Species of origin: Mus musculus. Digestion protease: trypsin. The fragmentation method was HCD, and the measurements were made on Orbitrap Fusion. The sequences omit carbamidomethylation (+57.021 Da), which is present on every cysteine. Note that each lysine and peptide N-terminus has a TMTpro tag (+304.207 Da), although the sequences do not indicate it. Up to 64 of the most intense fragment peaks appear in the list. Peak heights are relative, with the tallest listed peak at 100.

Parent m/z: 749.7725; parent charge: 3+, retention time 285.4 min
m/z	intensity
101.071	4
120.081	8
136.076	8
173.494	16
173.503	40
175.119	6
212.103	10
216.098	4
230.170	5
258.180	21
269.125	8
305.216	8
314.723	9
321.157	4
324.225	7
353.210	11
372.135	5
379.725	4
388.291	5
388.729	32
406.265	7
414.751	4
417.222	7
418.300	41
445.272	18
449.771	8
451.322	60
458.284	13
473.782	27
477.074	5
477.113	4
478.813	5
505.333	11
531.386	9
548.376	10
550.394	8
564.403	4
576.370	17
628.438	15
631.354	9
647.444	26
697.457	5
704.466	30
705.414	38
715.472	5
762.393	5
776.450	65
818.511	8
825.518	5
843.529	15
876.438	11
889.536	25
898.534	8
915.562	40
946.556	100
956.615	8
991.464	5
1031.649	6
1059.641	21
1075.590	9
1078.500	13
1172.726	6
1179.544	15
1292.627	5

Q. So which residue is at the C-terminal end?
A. Residue: lysine (K).

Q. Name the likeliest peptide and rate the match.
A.
1. TVAEALGILCPNGPVK: 0.99

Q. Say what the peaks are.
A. 946.556 -> b7 | 776.450 -> b5 | 451.322 -> y1 | 915.562 -> y6 | 705.414 -> b4 | 704.466 -> y4 | 647.444 -> y3 | 889.536 -> b6 | 1059.641 -> b8 | 576.370 -> b3 | 458.284 -> y6(2+) | 505.333 -> b2 | 212.103 -> internal PN | 548.376 -> a3 | 1075.590 -> y7 | 449.771 -> y6-NH3(2+) | 305.216 -> intact tag | 269.125 -> internal PNG | 550.394 -> y2 | 818.511 -> y5 | 898.534 -> y6-NH3 | 406.265 -> b1 | 324.225 -> y3(2+) | 1172.726 -> b9 | 1031.649 -> a8 | 372.135 -> internal CPN
Likely co-fragmented peptide: IPLSQLLTSDNMTINQR, charge 3, m/z 750.08; its peaks: 175.119 -> y1 | 417.222 -> y3 | 628.438 -> b3 | 631.354 -> y5 | 715.472 -> b4 | 762.393 -> y6 | 843.529 -> b5 | 876.438 -> y7 | 956.615 -> b6 | 991.464 -> y8 | 1078.500 -> y9 | 1179.544 -> y10 | 1292.627 -> y11